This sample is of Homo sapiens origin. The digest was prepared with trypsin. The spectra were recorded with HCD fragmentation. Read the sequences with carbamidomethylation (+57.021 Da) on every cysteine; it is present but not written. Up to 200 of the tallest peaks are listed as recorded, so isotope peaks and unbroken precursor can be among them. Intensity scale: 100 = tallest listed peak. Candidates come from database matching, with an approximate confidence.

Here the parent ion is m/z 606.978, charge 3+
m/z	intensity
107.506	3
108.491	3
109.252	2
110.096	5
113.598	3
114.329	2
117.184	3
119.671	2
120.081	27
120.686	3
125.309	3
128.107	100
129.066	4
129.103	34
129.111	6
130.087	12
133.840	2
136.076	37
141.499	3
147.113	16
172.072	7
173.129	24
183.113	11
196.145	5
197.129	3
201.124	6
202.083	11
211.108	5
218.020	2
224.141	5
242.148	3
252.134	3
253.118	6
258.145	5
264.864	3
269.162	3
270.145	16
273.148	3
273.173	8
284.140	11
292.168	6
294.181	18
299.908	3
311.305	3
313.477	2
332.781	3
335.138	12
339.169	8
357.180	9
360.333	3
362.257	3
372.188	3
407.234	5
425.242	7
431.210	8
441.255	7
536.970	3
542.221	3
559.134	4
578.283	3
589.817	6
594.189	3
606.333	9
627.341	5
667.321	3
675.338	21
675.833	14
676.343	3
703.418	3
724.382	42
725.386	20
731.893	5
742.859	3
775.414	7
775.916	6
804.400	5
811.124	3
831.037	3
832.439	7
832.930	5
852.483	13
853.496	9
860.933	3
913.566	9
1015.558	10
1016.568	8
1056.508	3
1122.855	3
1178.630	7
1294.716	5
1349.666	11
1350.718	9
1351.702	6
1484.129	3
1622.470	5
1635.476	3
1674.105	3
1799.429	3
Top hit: [Acetyl]-LNSIGNYYKPWFFK - 99%
Formula: C91H123N19O21 | Calculated monoisotopic mass: 1817.9141 Da | Backbone bonds with an ion: 12 of 13 | Taxon: Homo sapiens | Observed mass: 1817.912 Da
Matched peaks:
120.081 → imm F
128.107 → a1
129.103 → y1-H2O
129.111 → a1 13C
130.087 → y1-NH3
136.076 → imm Y
147.113 → y1
172.072 → internal GN
173.129 → internal SI-CO
183.113 → internal SI-H2O
201.124 → internal SI
202.083 → internal NS
242.148 → a2
252.134 → b2-H2O
253.118 → b2-NH3
258.145 → internal SIG
270.145 → b2
284.140 → internal PW
292.168 → internal YK
294.181 → y2
335.138 → internal GNY
339.169 → b3-H2O
357.180 → b3
372.188 → internal NSIG
431.210 → internal PWF
441.255 → y3
578.283 → internal PWFF
589.817 → y8²⁺
627.341 → y4
675.338 → y10²⁺
675.833 → y10²⁺ 13C
724.382 → y5
725.386 → y5 13C
731.893 → y11²⁺
775.414 → y12²⁺
775.916 → y12²⁺ 13C
804.400 → b7
832.439 → y13²⁺
852.483 → y6
1015.558 → y7
1016.568 → y7 13C
1178.630 → y8
1349.666 → y10